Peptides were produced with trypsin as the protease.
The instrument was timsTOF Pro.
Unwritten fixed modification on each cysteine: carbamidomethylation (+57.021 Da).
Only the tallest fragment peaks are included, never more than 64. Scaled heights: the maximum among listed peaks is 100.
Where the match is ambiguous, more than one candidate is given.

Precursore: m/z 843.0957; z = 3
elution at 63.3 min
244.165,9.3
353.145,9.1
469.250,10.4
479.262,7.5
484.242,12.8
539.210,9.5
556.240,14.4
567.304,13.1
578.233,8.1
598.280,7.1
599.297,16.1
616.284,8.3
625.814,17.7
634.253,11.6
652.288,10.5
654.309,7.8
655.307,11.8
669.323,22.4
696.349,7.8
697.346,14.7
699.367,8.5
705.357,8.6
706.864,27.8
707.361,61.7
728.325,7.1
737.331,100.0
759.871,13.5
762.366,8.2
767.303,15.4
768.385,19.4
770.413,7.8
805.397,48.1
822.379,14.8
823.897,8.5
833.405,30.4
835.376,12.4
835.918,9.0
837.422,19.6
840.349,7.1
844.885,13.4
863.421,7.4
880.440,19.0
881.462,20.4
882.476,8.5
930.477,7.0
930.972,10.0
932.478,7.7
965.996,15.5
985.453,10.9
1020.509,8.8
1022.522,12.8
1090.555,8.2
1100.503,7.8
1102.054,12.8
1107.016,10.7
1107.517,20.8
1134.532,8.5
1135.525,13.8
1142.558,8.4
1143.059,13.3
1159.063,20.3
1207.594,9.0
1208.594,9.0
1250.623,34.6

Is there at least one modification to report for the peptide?
No.

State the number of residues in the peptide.
22 residues long.

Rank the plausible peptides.
LPDSANAVIQIEDTQVHEWHPK
P(correct): 0.99

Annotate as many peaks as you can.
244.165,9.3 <y2>
353.145,9.1 <none>
469.250,10.4 <none>
479.262,7.5 <none>
484.242,12.8 <b5>
539.210,9.5 <none>
556.240,14.4 <internal PDSANA>
567.304,13.1 <y4>
578.233,8.1 <none>
598.280,7.1 <b6>
599.297,16.1 <none>
616.284,8.3 <none>
625.814,17.7 <none>
634.253,11.6 <none>
652.288,10.5 <b7-NH3>
654.309,7.8 <none>
655.307,11.8 <none>
669.323,22.4 <b7>
696.349,7.8 <y5>
697.346,14.7 <none>
699.367,8.5 <none>
705.357,8.6 <none>
706.864,27.8 <none>
707.361,61.7 <none>
728.325,7.1 <none>
737.331,100.0 <none>
759.871,13.5 <y12++>
762.366,8.2 <none>
767.303,15.4 <none>
768.385,19.4 <b8>
770.413,7.8 <none>
805.397,48.1 <y21+++>
822.379,14.8 <none>
823.897,8.5 <y13++>
833.405,30.4 <y6>
835.376,12.4 <none>
835.918,9.0 <none>
837.422,19.6 <parent-NH3+++>
840.349,7.1 <none>
844.885,13.4 <none>
863.421,7.4 <none>
880.440,19.0 <y14++>
881.462,20.4 <b9>
882.476,8.5 <none>
930.477,7.0 <none>
930.972,10.0 <none>
932.478,7.7 <y7>
965.996,15.5 <none>
985.453,10.9 <none>
1020.509,8.8 <none>
1022.522,12.8 <y17++>
1090.555,8.2 <none>
1100.503,7.8 <none>
1102.054,12.8 <none>
1107.016,10.7 <none>
1107.517,20.8 <none>
1134.532,8.5 <none>
1135.525,13.8 <none>
1142.558,8.4 <b20++>
1143.059,13.3 <b20++ isotope>
1159.063,20.3 <y20++>
1207.594,9.0 <y21++>
1208.594,9.0 <none>
1250.623,34.6 <none>